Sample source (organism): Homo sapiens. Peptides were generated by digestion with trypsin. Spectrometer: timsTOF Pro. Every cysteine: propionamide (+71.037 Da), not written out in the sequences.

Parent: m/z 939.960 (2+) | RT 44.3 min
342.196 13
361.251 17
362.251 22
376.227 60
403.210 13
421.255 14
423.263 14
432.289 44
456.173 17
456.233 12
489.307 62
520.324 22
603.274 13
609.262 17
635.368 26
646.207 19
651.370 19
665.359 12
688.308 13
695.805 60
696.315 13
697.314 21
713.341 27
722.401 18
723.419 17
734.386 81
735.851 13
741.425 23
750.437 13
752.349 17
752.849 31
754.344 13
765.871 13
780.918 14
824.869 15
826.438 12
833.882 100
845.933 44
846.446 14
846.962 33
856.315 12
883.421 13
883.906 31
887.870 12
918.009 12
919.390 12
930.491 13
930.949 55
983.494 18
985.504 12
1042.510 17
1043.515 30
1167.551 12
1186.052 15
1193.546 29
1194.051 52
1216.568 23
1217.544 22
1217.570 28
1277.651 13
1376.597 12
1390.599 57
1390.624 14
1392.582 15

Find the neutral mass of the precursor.
1877.905 Da, found by subtracting 1.00728 from the m/z and multiplying the difference by 2.

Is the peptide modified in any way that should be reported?
None to report.

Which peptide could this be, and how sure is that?
IVYICCGEDHTAALTK
Conf.: confident, 99%
Alternative assignments: -

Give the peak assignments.
y3	361.25
b3	376.23
y4	432.29
b4	489.31
y12^2	695.81
y7-18	723.42
y7	741.43
y13^2	752.35
y14-18^2	824.87
y14^2	833.88
y15^2	883.42
prec-18^2	930.95
y9	985.50
y10	1042.51
y11	1216.57
y11 isotope	1217.57
b11	1376.60
y12	1390.60